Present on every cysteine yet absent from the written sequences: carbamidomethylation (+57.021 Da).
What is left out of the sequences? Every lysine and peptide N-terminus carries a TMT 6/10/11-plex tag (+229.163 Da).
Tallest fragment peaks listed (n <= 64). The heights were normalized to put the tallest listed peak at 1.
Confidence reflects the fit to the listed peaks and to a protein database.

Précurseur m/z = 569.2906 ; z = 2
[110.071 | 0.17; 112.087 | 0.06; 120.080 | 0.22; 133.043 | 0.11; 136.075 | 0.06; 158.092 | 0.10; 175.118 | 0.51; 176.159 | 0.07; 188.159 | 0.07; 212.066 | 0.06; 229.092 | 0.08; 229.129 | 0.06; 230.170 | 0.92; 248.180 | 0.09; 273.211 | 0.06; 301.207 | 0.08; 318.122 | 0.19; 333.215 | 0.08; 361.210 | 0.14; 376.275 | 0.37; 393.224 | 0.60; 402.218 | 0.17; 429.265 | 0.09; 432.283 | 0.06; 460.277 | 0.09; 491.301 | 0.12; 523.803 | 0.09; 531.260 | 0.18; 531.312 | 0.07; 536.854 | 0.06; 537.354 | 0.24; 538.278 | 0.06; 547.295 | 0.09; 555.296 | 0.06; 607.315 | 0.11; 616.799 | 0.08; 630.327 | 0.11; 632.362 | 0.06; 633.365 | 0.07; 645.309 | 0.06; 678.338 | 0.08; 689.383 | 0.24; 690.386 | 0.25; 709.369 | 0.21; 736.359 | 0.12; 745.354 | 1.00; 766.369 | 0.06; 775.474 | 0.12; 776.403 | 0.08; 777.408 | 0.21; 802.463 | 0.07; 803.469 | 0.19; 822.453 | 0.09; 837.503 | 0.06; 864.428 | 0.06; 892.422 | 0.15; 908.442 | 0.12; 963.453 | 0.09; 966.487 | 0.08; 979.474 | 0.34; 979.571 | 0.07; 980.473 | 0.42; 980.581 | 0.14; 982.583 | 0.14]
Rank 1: GDEVDFAR (99%)
Calculated mass: 1136.5665 Da; Precursor error: +0.1 ppm; Bond coverage: 6 of 7; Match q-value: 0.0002; Taxon: Felis catus
Peak assignments:
* 112.087 = immonium R-NH3
* 120.080 = immonium F
* 158.092 = y1-NH3
* 175.118 = y1
* 229.129 = y2-NH3
* 230.170 = cleaved tag
* 393.224 = y3
* 402.218 = b2
* 531.260 = b3
* 607.315 = y5
* 630.327 = b4
* 736.359 = y6
* 745.354 = b5
* 864.428 = a6
* 892.422 = b6
* 963.453 = b7
Another precursor seems to contribute: MVATGICR, 2+, precursor 568.81. Ions: b2 460.277, b3 531.312, b4 632.362, b5 689.383, y7 776.403, b6 802.463

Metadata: Organism: Felis catus. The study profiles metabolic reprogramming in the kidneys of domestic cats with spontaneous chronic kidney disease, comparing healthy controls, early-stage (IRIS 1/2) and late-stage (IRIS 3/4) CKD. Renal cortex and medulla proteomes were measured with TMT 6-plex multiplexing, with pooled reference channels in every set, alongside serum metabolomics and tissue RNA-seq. Protease for the digest: trypsin. The experiment used Orbitrap Fusion Lumos as its mass spectrometer.